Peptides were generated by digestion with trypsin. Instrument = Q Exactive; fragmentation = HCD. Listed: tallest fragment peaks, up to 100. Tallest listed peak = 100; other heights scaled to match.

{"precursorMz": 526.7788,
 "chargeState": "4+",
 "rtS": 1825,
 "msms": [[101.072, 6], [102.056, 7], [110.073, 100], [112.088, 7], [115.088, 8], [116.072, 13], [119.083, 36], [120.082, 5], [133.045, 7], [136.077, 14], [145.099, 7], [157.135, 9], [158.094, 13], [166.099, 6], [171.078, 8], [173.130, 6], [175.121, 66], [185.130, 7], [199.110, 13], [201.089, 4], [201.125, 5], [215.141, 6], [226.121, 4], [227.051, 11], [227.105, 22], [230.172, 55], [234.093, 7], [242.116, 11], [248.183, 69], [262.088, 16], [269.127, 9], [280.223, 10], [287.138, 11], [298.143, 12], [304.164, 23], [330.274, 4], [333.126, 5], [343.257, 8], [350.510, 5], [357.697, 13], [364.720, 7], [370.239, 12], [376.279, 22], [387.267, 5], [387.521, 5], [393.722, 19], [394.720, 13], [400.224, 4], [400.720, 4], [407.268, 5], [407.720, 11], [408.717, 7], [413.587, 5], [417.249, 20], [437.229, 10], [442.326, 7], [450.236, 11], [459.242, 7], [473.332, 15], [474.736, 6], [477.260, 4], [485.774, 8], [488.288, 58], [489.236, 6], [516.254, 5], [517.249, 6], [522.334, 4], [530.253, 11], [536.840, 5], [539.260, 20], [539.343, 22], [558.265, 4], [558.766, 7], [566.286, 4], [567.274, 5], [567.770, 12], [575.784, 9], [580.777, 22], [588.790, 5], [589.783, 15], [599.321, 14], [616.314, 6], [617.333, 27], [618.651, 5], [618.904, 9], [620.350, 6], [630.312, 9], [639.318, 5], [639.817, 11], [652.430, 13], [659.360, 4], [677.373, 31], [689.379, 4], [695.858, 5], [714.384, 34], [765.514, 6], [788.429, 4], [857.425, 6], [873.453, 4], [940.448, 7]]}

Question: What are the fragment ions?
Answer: 175.121 = y1 +R, 304.164 = y2 +E, 417.249 = y3 +L, 488.288 = y4 +A, 617.333 = y5 +E, 714.384 = y6 +P, 357.697 = y6^2, 940.448 = b6, 539.260 = b7^2 +H, 589.783 = b8^2 +T, 639.318 = b9^2 +V, 695.858 = b10^2 +L, 158.094 = y1-NH3, 287.138 = y2-NH3, 400.224 = y3-NH3, 599.321 = y5-H2O, 530.253 = b7-H2O^2, 580.777 = b8-H2O^2, 630.312 = b9-H2O^2, 298.143 = internal-PEA, 102.056 = imm E, 110.073 = imm H, 112.088 = imm R-NH3, 133.045 = imm C(cam), 136.077 = imm Y, 230.172 = cleaved tag

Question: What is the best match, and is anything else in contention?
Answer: [+229.1629]-TC[+57.0215]AYTNHTVLPEALER (confident)

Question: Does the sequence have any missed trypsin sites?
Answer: No missed sites.

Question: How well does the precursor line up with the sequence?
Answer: The calculated m/z comes out at 526.7728, for an error of +11.3 ppm.

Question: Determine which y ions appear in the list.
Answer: y1, y2, y3, y4, y5 and y6.